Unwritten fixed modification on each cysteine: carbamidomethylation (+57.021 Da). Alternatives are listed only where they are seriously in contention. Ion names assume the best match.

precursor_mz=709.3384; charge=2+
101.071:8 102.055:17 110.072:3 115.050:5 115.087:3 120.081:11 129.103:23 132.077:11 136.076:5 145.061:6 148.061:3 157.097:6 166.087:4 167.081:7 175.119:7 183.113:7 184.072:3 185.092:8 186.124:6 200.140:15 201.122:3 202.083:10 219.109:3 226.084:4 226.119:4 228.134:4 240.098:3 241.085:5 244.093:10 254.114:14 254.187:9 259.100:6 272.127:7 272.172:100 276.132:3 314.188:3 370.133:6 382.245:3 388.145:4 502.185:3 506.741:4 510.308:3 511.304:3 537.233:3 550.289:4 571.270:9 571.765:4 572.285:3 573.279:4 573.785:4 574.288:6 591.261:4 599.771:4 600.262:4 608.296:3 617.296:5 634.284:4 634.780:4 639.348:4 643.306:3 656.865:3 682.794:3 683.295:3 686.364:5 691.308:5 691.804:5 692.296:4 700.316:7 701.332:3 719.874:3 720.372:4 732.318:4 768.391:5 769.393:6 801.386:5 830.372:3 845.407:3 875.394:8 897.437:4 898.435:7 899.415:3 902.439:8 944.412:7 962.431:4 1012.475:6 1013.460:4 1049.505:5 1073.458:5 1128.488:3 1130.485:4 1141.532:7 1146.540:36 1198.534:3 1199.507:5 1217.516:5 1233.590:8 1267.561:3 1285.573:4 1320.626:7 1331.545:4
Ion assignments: 120.08 (immonium F), 157.10 (a2), 167.08 (b2-H2O), 175.12 (y1), 185.09 (b2), 254.11 (b3-H2O), 272.13 (b3), 272.17 (y2), 573.28 (y4), 573.79 (y9++), 574.29 (PFTDL internal), 608.30 (y10-H2O++), 617.30 (b6), 686.36 (y5), 732.32 (b7), 801.39 (y6), 845.41 (b8), 902.44 (y7), 1049.51 (y8), 1233.59 (y10), 1320.63 (y11)
Interpretation: PSSPFTDLWDPR (prob. 99%)
Formula: C65H92N16O20
Calculated monoisotopic mass: 1416.6674 Da
Precursor error: -3.6 ppm
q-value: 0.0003
Cleavage: one end was not made by the enzyme

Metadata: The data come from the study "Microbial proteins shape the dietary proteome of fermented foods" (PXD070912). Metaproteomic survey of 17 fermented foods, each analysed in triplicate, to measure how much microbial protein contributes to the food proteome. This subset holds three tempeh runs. The sample: material: tempeh; extract: SDS lysate, S-Trap tryptic peptides. Digestion: trypsin. The mass spectrometer used was Orbitrap Exploris 480, with HCD as the fragmentation method.